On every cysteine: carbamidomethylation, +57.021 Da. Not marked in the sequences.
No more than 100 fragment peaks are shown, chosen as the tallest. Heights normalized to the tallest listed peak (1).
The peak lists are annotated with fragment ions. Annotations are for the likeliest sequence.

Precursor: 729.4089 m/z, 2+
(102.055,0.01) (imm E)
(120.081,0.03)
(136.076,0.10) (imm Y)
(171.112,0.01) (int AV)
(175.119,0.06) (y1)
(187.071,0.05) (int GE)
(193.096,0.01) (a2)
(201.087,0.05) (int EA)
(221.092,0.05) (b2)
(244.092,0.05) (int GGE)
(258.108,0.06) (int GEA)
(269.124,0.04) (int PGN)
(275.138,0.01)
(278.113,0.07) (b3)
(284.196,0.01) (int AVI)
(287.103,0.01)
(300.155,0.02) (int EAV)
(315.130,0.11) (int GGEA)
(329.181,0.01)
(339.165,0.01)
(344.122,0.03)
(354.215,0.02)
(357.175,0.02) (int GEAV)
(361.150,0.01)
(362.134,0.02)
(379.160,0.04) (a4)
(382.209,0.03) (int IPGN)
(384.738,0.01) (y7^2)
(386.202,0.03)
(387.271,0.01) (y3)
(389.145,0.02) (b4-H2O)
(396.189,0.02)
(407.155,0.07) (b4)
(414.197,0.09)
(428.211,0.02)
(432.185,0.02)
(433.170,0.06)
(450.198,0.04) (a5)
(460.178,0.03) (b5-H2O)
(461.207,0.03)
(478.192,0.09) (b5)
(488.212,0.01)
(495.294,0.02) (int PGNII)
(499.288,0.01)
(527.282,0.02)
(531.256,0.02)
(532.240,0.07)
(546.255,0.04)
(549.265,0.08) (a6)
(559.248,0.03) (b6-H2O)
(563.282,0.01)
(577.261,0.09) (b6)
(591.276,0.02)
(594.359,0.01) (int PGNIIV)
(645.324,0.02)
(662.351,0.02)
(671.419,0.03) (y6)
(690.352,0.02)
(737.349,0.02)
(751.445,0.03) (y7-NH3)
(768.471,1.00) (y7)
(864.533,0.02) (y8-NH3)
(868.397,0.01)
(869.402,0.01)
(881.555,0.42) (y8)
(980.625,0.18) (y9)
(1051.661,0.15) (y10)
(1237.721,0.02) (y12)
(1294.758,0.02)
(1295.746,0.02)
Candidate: YGGEAVIPGNIIVR
Chance of being right: 99%
Competing matches: none
Mods: none; Formula: C66H108N18O19; Calculated mass: 1456.8038 Da; Error: -0.4 ppm; Cleavages seen: 9 of 13; Observed mass: 1456.803 Da; Order taken from the database: Y1-G2, G9-I11, I12-V13

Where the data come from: Recorded for this sample: organism: bacterioplankton community (unclassified bacteria); material: seawater, 0.2-3 µm filter fraction (free-living bacteria); setting: coastal North Sea, 1 m depth, spring phytoplankton bloom; time: sampling day 7; time of day: 9 pm (late); fraction: gel slice 19. Digestion was done with trypsin. Mass spectrometer: Q Exactive. Fragmentation method: HCD.